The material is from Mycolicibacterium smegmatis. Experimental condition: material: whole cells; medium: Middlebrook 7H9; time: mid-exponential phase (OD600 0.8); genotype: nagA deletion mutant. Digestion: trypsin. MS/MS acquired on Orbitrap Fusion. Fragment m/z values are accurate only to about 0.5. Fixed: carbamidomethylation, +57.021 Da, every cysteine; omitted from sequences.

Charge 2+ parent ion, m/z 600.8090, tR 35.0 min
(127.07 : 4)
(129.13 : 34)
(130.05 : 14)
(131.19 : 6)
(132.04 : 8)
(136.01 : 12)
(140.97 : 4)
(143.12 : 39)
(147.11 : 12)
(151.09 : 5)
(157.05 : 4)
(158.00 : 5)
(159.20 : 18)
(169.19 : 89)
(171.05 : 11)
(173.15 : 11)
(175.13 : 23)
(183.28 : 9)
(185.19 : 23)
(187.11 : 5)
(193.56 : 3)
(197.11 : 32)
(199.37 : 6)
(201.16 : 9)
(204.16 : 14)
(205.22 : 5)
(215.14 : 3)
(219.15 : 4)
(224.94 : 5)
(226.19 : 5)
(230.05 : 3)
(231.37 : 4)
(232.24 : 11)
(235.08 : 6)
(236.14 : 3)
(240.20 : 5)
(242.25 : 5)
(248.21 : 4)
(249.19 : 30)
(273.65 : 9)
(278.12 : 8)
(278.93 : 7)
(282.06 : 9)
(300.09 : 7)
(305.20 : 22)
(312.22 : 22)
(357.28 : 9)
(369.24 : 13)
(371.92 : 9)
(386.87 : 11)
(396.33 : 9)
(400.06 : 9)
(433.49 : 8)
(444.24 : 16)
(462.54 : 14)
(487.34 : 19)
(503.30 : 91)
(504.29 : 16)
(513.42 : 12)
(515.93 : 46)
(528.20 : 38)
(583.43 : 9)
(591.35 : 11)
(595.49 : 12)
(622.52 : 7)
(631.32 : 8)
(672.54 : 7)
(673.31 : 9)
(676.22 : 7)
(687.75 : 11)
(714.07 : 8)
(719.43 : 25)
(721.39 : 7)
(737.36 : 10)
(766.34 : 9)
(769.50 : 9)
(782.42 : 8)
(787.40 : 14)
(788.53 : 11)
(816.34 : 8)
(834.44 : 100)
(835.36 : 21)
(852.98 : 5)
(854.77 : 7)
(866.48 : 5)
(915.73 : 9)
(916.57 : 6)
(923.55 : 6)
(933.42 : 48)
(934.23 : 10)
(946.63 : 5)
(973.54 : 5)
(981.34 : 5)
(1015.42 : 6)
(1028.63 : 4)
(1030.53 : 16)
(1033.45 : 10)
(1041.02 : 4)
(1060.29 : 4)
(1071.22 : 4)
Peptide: GLPVDTDPTTGK - 0.99
Modifications: none; Precursor mass error: +0.1 ppm; Source protein: Topoisomerase subunit TopoN (topoN, A0QPN2); Residues: 94-105; Observed mass: 1199.603 Da; Stretches of unproven order: G1-L2, P8-T9
Identified fragments: 147.11 is y_1, 204.16 is y_2, 305.20 is y_3, 503.30 is y_5, 719.43 is y_7, 834.44 is y_8, 933.42 is y_9, 1030.53 is y_10, 515.93 is y_10++, 171.05 is b_2, 583.43 is b_6, 129.13 is y_1-H2O, 187.11 is y_2-NH3, 143.12 is a_2, 240.20 is a_3, 504.29 is y_5 13C, 835.36 is y_8 13C, 934.23 is y_9 13C